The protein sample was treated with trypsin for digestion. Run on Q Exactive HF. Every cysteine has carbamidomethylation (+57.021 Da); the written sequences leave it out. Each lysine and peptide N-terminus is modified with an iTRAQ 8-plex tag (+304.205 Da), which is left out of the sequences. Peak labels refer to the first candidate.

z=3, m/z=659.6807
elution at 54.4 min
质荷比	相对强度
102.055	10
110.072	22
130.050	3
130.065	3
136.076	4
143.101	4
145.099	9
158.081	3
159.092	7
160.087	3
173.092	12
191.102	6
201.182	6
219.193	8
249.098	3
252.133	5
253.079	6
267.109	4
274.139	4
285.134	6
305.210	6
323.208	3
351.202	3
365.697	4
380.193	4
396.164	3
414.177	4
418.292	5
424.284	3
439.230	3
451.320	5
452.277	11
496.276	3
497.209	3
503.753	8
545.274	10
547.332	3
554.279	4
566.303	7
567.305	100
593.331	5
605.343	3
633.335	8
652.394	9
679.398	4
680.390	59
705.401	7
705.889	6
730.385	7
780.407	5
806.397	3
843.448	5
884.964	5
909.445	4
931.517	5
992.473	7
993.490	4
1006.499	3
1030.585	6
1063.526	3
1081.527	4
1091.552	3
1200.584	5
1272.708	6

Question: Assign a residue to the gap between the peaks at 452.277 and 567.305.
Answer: For a gap of 115.028, the match is aspartate (D), with residue mass 115.027.

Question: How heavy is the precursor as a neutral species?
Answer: With 1.00728 as the proton mass, (m/z − 1.00728) × 3 = 1976.020 Da.

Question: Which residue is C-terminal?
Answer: Threonine (T).

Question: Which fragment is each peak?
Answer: 102.055 = y1-H2O, 110.072 = immonium H, 173.092 = y2-H2O, 191.102 = y2, 249.098 = int. EH-H2O, 252.133 = int. PPG, 267.109 = int. EH, 274.139 = y3-H2O, 285.134 = int. HF, 305.210 = intact tag, 351.202 = int. PPGV, 380.193 = int. LEH, 396.164 = int. EHF-H2O, 414.177 = int. EHF, 424.284 = a1, 452.277 = b1, 496.276 = int. PGVLE, 567.305 = b2, 593.331 = int. PPGVLE, 633.335 = int. PGVLEH, 652.394 = a3, 680.390 = b3, 843.448 = b12++, 884.964 = b13-H2O++, 931.517 = b6, 1030.585 = b7, 1200.584 = y11, 1272.708 = b9

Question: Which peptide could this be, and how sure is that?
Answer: FDLPPGVLEHFETAT
ID confidence: 0.99
Competing matches: none in contention

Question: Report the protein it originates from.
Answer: Hemocyanin (A0A1Y0DT76), residues 375 to 389; it is shared, with other genes numbering 4.

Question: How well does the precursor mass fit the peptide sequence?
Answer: m/z (calc) = 659.6805; error = +0.2 ppm.